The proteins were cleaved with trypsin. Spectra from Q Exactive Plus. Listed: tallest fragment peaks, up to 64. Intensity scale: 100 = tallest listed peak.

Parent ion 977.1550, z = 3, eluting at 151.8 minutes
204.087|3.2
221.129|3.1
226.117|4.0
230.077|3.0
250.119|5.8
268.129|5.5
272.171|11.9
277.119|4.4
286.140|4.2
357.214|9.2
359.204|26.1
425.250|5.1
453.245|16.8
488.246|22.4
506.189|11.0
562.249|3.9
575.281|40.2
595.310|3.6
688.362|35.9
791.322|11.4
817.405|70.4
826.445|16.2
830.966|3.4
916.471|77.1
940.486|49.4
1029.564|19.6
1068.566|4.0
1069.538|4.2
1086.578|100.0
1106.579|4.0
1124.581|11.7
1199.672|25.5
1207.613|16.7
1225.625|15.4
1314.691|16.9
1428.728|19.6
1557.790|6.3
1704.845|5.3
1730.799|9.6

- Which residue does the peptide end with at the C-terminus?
  Residue: arginine (R).

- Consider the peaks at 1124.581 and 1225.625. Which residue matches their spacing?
  With a residue mass of 101.048, threonine (T) matches the gap of 101.044.

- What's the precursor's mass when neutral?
  2928.443 Da, obtained as 3 × (m/z − 1.00728).

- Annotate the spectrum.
  272.171	y2
359.204	y3
488.246	y4
575.281	y5
688.362	y6
817.405	y7
916.471	y8
1029.564	y9
1086.578	y10
1199.672	y11
1314.691	y12
1428.728	y13
1557.790	y14
1704.845	y15
453.245	b4
826.445	b7
940.486	b8
1124.581	b10
1225.625	b11
1730.799	b15
1068.566	y10-H2O
1069.538	y10-NH3
1207.613	b11-H2O
425.250	a4
230.077	internal-ND
268.129	internal-PST-H2O
277.119	internal-FE
286.140	internal-PST
506.189	internal-FEND
562.249	internal-PSTFE

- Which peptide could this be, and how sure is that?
  TTLHPLYNPSTFENDLGLVELSESPR
P(correct): 0.99

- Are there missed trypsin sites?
  It has none.

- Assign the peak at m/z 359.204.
  The ion observed at m/z 359.204 is y3. It represents the last 3 residues (SPR), charge 1+.